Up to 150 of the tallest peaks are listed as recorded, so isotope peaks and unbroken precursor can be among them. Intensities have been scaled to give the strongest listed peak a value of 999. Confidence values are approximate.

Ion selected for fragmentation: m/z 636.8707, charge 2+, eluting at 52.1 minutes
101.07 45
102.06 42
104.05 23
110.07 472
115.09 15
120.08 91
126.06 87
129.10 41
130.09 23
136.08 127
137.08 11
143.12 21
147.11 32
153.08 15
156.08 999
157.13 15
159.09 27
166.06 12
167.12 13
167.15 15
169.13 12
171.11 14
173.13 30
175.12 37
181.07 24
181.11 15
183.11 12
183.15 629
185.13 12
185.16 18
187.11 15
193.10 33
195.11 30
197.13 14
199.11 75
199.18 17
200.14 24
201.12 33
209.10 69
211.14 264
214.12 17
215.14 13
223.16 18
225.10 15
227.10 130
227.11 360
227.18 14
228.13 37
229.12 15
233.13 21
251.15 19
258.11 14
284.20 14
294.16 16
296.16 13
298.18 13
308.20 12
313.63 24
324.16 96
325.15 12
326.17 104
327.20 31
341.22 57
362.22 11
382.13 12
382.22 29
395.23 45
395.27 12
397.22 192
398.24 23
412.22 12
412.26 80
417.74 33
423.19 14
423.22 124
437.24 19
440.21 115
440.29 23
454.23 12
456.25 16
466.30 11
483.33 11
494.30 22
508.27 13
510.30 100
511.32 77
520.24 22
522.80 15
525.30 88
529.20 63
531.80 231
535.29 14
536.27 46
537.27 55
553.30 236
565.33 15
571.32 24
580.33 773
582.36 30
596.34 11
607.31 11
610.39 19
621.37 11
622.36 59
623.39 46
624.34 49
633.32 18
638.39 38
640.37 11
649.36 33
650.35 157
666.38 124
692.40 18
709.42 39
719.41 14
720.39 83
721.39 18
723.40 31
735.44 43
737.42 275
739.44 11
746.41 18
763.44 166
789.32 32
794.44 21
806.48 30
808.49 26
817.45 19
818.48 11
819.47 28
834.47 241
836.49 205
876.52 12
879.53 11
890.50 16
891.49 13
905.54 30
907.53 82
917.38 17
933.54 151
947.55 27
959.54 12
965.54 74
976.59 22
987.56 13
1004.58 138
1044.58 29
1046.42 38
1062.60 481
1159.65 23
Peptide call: LPPEVNLIAVAH
Certainty: 0.99
Modified residues: none
Molecular formula: C59H97N15O16
Calculated mass: 1271.7238 Da
Precursor error: +2.4 ppm
Peptide ends: one end was not made by the enzyme
Interpreted peaks: 102.06 Imm-E | 110.07 Imm-H | 143.12 int. AV-CO | 156.08 y1 | 157.13 int. IA-CO | 167.12 int. PP-CO | 171.11 int. AV | 183.15 a2 | 185.13 int. IA | 195.11 int. PP | 199.11 int. PE-CO | 199.18 int. LI-CO | 200.14 int. NL-CO | 201.12 int. EV-CO | 209.10 y2-H2O | 211.14 b2 | 214.12 int. VN | 227.10 int. PE | 227.11 y2 | 227.18 int. LI | 228.13 int. NL | 229.12 int. EV | 284.20 int. IAV | 308.20 b3 | 324.16 int. PPE | 326.17 int. PEV | 327.20 int. VNL | 341.22 int. NLI | 397.22 y4 | 412.26 int. NLIA | 423.22 int. PPEV | 437.24 b4 | 440.21 int. PEVN | 440.29 int. VNLI | 456.25 int. EVNL | 510.30 y5 | 522.80 y10-H2O^2+ | 531.80 y10^2+ | 537.27 int. PPEVN | 553.30 int. PEVNL | 571.32 y11-H2O^2+ | 580.33 y11^2+ | 622.36 a6 | 623.39 y6 | 633.32 b6-NH3 | 650.35 b6 | 666.38 int. PEVNLI | 735.44 a7 | 746.41 b7-NH3 | 763.44 b7 | 819.47 y8-NH3 | 836.49 y8 | 876.52 b8 | 947.55 b9 | 965.54 y9 | 1044.58 y10-H2O | 1062.60 y10 | 1159.65 y11

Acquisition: Cleavage enzyme: trypsin. MS/MS fragmentation: HCD.